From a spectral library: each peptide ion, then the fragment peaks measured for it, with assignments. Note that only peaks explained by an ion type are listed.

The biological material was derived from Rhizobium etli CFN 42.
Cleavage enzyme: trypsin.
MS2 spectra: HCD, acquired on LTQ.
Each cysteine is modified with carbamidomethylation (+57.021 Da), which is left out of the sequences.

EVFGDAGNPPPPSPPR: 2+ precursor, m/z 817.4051
120.081	34	imm. F
175.120	24	y(1)
201.124	6	a(2)
229.119	13	b(2)
320.125	13	int(FGD)
369.226	12	y(3)
422.742	5	y(8)(2+)
650.366	14	y(6)
747.421	29	y(7)
844.471	100	y(8)
1015.536	18	y(10)
1086.569	11	y(11)
1258.616	12	y(13)
1405.691	4	y(14)
Chance of being right: 0.99